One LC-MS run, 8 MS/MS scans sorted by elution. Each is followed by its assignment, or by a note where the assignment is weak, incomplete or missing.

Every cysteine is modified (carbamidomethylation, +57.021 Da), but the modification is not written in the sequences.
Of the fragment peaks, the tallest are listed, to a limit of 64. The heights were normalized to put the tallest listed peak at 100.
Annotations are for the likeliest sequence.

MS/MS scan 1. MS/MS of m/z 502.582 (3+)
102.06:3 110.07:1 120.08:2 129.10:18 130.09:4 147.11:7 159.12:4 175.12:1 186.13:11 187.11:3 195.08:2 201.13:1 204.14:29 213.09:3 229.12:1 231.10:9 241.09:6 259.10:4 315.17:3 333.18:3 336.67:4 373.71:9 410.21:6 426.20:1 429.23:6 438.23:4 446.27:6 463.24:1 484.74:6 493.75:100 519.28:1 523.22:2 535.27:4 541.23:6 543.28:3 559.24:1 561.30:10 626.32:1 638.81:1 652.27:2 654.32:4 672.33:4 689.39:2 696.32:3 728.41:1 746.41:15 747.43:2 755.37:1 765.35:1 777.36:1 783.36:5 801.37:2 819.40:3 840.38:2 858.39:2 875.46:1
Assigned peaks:
* 175.12 = y1 +R
* 519.28 = y4 +AWS
* 777.36 = y6 +EE
* 638.81 = y10(2+)
* 696.32 = y11(2+) +D
* 229.12 = b2 +ID
* 840.38 = b7-NH3
* 201.13 = a2
* 102.06 = Imm-E
Peptide: IDDQQKEEAWSR isolated at M+1 - 65%
Precursor neutral mass: 1504.724 Da (M+1 peak)

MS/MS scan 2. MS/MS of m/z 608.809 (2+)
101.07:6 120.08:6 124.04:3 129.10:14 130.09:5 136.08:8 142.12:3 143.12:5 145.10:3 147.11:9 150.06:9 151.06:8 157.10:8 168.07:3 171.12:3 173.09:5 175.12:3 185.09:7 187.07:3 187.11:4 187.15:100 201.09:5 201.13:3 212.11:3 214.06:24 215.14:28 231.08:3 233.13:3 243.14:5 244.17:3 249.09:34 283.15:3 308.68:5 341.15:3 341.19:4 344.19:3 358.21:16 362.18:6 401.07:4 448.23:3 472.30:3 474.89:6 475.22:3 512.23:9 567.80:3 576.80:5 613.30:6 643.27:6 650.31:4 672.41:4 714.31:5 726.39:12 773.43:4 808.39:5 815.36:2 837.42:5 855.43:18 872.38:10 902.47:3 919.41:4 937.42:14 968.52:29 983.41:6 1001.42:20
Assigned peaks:
* 147.11 = y1 +K
* 358.21 = y3 +PN
* 613.30 = y6 +D[Dehydrated]GT
* 726.39 = y7 +L
* 855.43 = y8 +E
* 968.52 = y9 +I
* 249.09 = b2 +TM[Oxidation]
* 362.18 = b3 +I
* 129.10 = y1-H2O
* 130.09 = y1-NH3
* 341.19 = y3-NH3
* 837.42 = y8-H2O
* 185.09 = b2-CH4SO
* 231.08 = b2-H2O
* 576.80 = precursor-CH4SO(2+)
Peptide: TM[Oxidation]IELD[Dehydrated]GTPNK - 50% / TM[Oxidation]IELDGT[Dehydrated]PNK - 40%
Precursor neutral mass: 1215.603 Da

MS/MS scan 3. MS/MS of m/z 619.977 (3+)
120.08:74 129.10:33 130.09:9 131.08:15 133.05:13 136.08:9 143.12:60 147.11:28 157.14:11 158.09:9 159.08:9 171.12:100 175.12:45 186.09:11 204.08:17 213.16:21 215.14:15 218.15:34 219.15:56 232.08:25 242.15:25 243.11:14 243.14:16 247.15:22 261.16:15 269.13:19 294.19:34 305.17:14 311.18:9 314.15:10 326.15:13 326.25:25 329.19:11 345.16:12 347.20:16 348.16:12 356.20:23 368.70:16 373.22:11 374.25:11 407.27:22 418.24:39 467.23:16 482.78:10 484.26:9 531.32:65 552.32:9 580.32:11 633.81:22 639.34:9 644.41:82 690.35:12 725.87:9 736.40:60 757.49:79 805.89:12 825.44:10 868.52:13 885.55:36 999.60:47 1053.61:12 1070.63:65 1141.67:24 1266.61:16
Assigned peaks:
* 175.12 = y1 +R
* 1266.61 = y10
* 633.81 = y10(2+)
* 690.35 = y11(2+) +I
* 725.87 = y12(2+) +A
* 805.89 = y13(2+) +C
* 247.15 = b2 +FV
* 158.09 = y1-NH3
* 329.19 = y5-NH3(2+)
* 219.15 = a2
* 120.08 = Imm-F
* 133.05 = Imm-C(cam)
Peptide: FVCAISDENFEIKER isolated at M+1 - 85%
Mods: only the fixed ones | Cleavages seen: 5 of 14 | Species: Carnobacterium maltaromaticum | Precursor neutral mass: 1856.909 Da (M+1 peak)

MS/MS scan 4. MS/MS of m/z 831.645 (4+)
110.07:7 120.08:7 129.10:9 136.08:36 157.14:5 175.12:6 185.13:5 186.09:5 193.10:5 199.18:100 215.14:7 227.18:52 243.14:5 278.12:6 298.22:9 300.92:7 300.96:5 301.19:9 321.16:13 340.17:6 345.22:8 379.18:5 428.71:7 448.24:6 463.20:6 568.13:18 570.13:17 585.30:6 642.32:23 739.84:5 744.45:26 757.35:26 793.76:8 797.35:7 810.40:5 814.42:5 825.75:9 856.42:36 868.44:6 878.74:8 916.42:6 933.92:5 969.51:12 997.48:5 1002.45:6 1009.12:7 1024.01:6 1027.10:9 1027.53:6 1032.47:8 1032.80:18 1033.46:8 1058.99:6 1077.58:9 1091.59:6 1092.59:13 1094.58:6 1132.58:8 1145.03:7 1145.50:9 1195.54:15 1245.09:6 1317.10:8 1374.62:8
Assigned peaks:
* 175.12 = y1 +R
* 448.24 = y3 +CL
* 585.30 = y4 +H
* 642.32 = y5 +G
* 757.35 = y6 +D
* 379.18 = y6(2+)
* 856.42 = y7 +V
* 428.71 = y7(2+)
* 969.51 = y8 +I
* 1132.58 = y9 +Y
* 739.84 = y12(2+) +EGC
* 797.35 = y13(2+) +D
* 933.92 = y15(2+) +CI
* 1002.45 = y16(2+) +H
* 1058.99 = y17(2+) +L
* 1195.54 = y20(2+) +TGD
* 1317.10 = y23(2+) +GSV
* 1374.62 = y24(2+) +N[Deamidated]
* 1009.12 = y27(3+) +GGY
* 1032.80 = y28(3+) +A
* 227.18 = b2 +II
* 298.22 = b3 +A
* 199.18 = a2
* 157.14 = internal IA-CO
* 185.13 = internal IA
* 186.09 = internal AGG
* 278.12 = internal GGY
* 110.07 = Imm-H
* 136.08 = Imm-Y
Peptide: IIAGGYN[Deamidated]GSVTGDLHCIDEGCYIVDGHCLR isolated at M+1 - 60% / IIAGGYNGSVTGDLHCIDEGCYIVDGHCLR isolated at M+2 - 30%
Species: Carnobacterium maltaromaticum | Precursor neutral mass: 3322.551 Da (M+1 peak)

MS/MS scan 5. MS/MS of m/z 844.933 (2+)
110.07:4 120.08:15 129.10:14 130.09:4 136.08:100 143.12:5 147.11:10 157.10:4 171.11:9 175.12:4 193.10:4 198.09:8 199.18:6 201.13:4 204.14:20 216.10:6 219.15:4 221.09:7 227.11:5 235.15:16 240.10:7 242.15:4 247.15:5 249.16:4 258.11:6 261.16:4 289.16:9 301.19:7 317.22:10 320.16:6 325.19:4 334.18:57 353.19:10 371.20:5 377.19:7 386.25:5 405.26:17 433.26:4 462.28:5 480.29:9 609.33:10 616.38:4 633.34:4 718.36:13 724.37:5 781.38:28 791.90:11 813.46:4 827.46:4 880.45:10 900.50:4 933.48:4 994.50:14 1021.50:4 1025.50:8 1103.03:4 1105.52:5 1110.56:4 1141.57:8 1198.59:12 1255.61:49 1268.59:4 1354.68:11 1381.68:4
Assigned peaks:
* 147.11 = y1 +K
* 204.14 = y2 +G
* 317.22 = y3 +L
* 480.29 = y4 +Y
* 609.33 = y5 +E
* 781.38 = y7 +GD
* 880.45 = y8 +V
* 994.50 = y9 +N
* 1141.57 = y10 +F
* 1198.59 = y11 +G
* 1255.61 = y12 +G
* 1354.68 = y13 +V
* 171.11 = b2 +IG
* 334.18 = b3 +Y
* 129.10 = y1-H2O
* 130.09 = y1-NH3
* 462.28 = y4-H2O
* 143.12 = a2
* 157.10 = internal VG
* 193.10 = internal GY-CO
* 221.09 = internal GY
* 320.16 = internal GYV
* 377.19 = internal GYVG
* 120.08 = Imm-F
* 136.08 = Imm-Y
Peptide: IGYVGGFNVGDEYLGK isolated at M+1 - 99%
Mods: none | Cleavages seen: 13 of 15 | Species: Carnobacterium maltaromaticum | Precursor neutral mass: 1687.851 Da (M+1 peak)

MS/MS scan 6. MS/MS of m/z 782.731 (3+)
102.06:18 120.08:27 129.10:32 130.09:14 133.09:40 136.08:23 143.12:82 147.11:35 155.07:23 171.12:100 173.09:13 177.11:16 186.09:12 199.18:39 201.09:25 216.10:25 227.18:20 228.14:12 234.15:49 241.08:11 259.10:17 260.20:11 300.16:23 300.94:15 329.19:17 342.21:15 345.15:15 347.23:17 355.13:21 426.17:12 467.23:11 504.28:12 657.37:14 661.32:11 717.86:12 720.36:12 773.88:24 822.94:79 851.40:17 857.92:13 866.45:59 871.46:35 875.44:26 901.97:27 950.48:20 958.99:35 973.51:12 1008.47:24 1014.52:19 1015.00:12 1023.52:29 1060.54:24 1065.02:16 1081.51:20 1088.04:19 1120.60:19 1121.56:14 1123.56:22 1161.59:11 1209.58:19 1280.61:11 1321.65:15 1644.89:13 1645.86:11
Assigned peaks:
* 147.11 = y1 +K
* 234.15 = y2 +S
* 347.23 = y3 +I
* 657.37 = y5 +YF
* 329.19 = y5(2+)
* 1321.65 = y10
* 661.32 = y10(2+)
* 717.86 = y11(2+) +L
* 822.94 = y13(2+) +PL
* 866.45 = y14(2+) +S
* 901.97 = y15(2+) +A
* 958.99 = y16(2+) +N
* 1023.52 = y17(2+) +E
* 1088.04 = y18(2+) +E
* 1123.56 = y19(2+) +A
* 171.12 = b2 +VA
* 300.16 = b3 +E
* 129.10 = y1-H2O
* 130.09 = y1-NH3
* 950.48 = y16-NH3(2+)
* 1014.52 = y17-H2O(2+)
* 1015.00 = y17-NH3(2+)
* 143.12 = a2
* 173.09 = internal AE-CO
* 186.09 = internal NA
* 199.18 = internal LL-CO
* 201.09 = internal AE
* 227.18 = internal LL
* 241.08 = internal EE-H2O
* 259.10 = internal EE
* 102.06 = Imm-E
* 120.08 = Imm-F
* 136.08 = Imm-Y
Peptide: VAEENASPLLCFNKDYFISK isolated at M+1 - 99%
Mods: only the fixed ones | Cleavages seen: 13 of 19 | Species: Carnobacterium maltaromaticum | Precursor neutral mass: 2345.171 Da (M+1 peak)

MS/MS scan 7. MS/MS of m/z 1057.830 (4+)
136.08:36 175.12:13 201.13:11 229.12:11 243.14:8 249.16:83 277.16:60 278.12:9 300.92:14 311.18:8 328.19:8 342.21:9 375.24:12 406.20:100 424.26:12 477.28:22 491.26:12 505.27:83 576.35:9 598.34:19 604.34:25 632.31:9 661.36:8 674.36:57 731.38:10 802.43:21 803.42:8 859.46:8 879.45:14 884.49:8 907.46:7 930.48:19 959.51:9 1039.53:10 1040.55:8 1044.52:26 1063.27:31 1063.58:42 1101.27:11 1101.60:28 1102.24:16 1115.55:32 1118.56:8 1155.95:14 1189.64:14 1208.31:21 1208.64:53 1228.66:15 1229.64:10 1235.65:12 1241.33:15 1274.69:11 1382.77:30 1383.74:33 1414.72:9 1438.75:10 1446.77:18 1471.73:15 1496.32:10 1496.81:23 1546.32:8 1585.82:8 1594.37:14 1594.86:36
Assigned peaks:
* 175.12 = y1 +R
* 375.24 = y3 +TV
* 674.36 = y6 +PSD
* 930.48 = y9 +GAQ
* 1044.52 = y10 +N
* 1115.55 = y11 +A
* 1228.66 = y12 +L
* 1414.72 = y13 +W
* 1471.73 = y14 +G
* 1382.77 = y26(2+)
* 1446.77 = y27(2+) +Q
* 1496.32 = y28(2+) +V
* 1594.37 = y30(2+) +PV
* 1063.27 = y30(3+)
* 1101.27 = y31(3+) +N
* 1208.31 = y34(3+) +GTY
* 1241.33 = y35(3+) +V
* 277.16 = b2 +YI
* 406.20 = b3 +E
* 505.27 = b4 +V
* 604.34 = b5 +V
* 661.36 = b6 +G
* 1039.53 = b9 +TYN
* 1235.65 = b11 +PV
* 907.46 = b8-H2O
* 1118.56 = b10-H2O
* 249.16 = a2
* 477.28 = a4
* 576.35 = a5
* 201.13 = internal TV
* 229.12 = internal EV
* 243.14 = internal IE
* 278.12 = internal YN
* 311.18 = internal NPV
* 328.19 = internal EVV
* 342.21 = internal IEV
* 424.26 = internal PVVQ
* 136.08 = Imm-Y
* 1101.60 = y31(3+) isotope
* 1208.64 = y34(3+) isotope
* 1496.81 = y28(2+) isotope
* 1594.86 = y30(2+) isotope
Peptide: YIEVVGTYNPVVQPAAVKVEEEKVLGWLANGAQPSDTVR isolated at M+2 - 90%
Mods: none | Cleavages seen: 19 of 38 | Species: Carnobacterium maltaromaticum | Precursor neutral mass: 4227.291 Da (M+2 peak)

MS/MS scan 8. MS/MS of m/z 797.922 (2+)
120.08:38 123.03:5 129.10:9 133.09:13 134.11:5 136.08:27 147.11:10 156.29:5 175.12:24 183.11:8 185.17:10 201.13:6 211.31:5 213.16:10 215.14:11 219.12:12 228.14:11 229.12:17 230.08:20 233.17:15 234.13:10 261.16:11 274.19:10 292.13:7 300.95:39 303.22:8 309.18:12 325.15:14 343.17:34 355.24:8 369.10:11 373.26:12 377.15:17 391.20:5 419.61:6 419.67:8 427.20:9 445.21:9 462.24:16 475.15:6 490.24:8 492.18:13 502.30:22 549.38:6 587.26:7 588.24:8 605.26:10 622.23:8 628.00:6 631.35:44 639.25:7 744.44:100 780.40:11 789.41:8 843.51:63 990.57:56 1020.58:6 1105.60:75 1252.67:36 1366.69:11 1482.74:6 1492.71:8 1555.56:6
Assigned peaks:
* 175.12 = y1 +R
* 274.19 = y2 +V
* 373.26 = y3 +V
* 502.30 = y4 +E
* 631.35 = y5 +E
* 744.44 = y6 +L
* 843.51 = y7 +V
* 990.57 = y8 +F
* 1105.60 = y9 +D
* 1252.67 = y10 +F
* 229.12 = b2 +LN[Deamidated]
* 343.17 = b3 +N
* 490.24 = b4 +F
* 605.26 = b5 +D
* 325.15 = b3-H2O
* 587.26 = b5-H2O
* 588.24 = b5-NH3
* 201.13 = a2
* 462.24 = a4
* 789.41 = precursor-NH3(2+)
* 185.17 = internal VL-CO
* 213.16 = internal VL
* 230.08 = internal N[Deamidated]N
* 377.15 = internal N[Deamidated]NF
* 492.18 = internal N[Deamidated]NFD
* 120.08 = Imm-F
Peptide: LN[Deamidated]NFDFVLEEVVR - 95%
Mods: deamidation on N2 | Cleavages seen: 11 of 12 | Species: Carnobacterium maltaromaticum | Precursor neutral mass: 1593.829 Da

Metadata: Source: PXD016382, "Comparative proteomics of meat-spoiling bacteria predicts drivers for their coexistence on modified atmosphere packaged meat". Sample details: material: bacterial cells; medium: meat simulation medium; time: exponential growth phase. Peptides were generated by digestion with trypsin. The mass spectrometer used was Q Exactive HF-X, with HCD as the fragmentation method.